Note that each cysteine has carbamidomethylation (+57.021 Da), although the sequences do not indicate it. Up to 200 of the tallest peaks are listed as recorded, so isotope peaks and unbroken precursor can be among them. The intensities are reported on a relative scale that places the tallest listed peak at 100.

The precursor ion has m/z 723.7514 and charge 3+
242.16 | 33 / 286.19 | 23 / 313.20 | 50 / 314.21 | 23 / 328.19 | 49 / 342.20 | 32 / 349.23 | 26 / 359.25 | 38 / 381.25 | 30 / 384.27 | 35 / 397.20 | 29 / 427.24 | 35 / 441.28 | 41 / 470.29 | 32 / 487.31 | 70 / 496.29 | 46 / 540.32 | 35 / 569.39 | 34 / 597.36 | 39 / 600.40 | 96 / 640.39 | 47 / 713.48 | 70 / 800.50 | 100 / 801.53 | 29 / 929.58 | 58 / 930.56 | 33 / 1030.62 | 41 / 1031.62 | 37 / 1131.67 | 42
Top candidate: GVGVVLDIVSVTTESLLQALR
Posterior probability: 0.99
Mods: none
Chemical formula: C96H169N25O31
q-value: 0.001
Measured neutral mass: 2168.232 Da
Marked peaks: 313.20 (b_4) | 359.25 (y_3) | 470.29 (b_10^2) | 487.31 (y_4) | 600.40 (y_5) | 640.39 (b_7) | 713.48 (y_6) | 800.50 (y_7) | 801.53 (y_7 M+1) | 929.58 (y_8) | 930.56 (y_8 M+1) | 1030.62 (y_9) | 1131.67 (y_10)

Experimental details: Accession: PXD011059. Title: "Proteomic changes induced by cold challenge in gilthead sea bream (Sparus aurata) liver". Taxon: Sparus aurata. Sample details: material: liver (pool of three fish); time: t0 (start, 18 °C); medium: experimental feed formulation; setting: recirculating aquaculture system tanks; extract: urea/thiourea/CHAPS protein extract, filter-aided tryptic digest. Proteolysis: trypsin. Acquisition instrument: Q-Tof Ultima. MS2 resolution: low (0.5 m/z tolerance).